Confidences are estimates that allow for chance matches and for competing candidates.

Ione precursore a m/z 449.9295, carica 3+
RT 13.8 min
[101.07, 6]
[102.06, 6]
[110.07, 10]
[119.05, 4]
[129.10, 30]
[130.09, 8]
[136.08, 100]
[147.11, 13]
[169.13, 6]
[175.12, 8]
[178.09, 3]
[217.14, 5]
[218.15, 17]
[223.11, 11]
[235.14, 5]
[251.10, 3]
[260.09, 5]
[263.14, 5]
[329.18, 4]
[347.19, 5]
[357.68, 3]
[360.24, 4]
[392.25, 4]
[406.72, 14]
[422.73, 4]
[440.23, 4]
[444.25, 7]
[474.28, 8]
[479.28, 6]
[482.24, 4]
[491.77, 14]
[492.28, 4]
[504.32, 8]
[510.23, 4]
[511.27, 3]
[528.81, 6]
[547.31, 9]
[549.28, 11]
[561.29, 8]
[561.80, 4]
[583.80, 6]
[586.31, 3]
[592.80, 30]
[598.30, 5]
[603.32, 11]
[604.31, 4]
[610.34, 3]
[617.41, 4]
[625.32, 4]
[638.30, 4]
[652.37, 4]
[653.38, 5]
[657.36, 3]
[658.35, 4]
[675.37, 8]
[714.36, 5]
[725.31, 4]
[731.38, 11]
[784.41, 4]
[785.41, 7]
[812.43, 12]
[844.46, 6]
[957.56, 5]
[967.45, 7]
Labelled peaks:
| m/z | ion |
|---|---|
| 175.12 | y1 |
| 360.24 | y3 |
| 474.28 | y4 |
| 603.32 | y5 |
| 731.38 | y6 |
| 844.46 | y7 |
| 422.73 | y7 2+ |
| 957.56 | y8 |
| 479.28 | y8 2+ |
| 528.81 | y9 2+ |
| 610.34 | y10 2+ |
| 504.32 | b4 |
| 617.41 | b5 |
| 714.36 | y6-NH3 |
| 357.68 | y6-NH3 2+ |
| 444.25 | prec-NH3 3+ |
| 101.07 | imm Q |
| 102.06 | imm E |
| 136.08 | imm Y |
Proposed peptide: KYVLLQENGKR, 0.99
Mods: none | Molecular formula: C60H102N18O17 | Explained intensity: 39% | Bond coverage: 9 of 10 | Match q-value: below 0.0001
Probable co-eluting peptide: YSDGLHQSIEAK (3+, m/z 449.89): y1 147.11, y2 218.15, b2 251.10, y3 347.19, y5 547.31, y6 675.37, y7 812.43

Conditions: Organisms in this study: Cellulophaga lytica and Pseudosulfitobacter pseudonitzschiae. Sample details: material: cells from agar colonies; medium: RMAR agar (1.2% agar). Proteolysis: trypsin. Instrument: Orbitrap Exploris 480, HCD.